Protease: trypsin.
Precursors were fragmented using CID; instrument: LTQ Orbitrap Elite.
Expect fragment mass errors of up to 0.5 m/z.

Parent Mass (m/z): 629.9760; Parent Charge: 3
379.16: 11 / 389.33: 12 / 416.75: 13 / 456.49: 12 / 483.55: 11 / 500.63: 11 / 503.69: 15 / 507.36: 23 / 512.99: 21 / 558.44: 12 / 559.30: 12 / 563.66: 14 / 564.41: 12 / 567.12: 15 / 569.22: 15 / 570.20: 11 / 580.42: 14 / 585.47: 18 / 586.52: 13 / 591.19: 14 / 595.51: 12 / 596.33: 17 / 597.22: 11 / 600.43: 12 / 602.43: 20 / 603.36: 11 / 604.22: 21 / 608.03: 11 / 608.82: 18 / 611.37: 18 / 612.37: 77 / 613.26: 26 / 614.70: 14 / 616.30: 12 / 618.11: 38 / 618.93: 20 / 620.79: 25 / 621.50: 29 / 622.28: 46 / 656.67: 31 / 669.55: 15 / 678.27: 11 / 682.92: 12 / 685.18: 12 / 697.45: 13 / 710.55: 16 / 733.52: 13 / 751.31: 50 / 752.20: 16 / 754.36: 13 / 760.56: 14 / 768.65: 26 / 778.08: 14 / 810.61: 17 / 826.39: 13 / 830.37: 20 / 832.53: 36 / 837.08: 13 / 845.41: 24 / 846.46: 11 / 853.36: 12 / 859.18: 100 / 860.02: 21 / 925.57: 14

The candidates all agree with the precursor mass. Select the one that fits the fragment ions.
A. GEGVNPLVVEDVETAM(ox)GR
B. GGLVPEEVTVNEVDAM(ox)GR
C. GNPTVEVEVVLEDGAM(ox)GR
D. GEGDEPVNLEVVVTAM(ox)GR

GNPTVEVEVVLEDGAM(ox)GR (C).

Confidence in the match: near certain, 99%
Assigned peaks: [(379.16, "y3"), (507.36, "y5"), (622.28, "y6"), (751.31, "y7"), (596.33, "y11++"), (710.55, "y13++"), (810.61, "y15++"), (859.18, "y16++"), (697.45, "b7"), (826.39, "b8"), (925.57, "b9"), (512.99, "b10++"), (752.20, "y7 M+1")]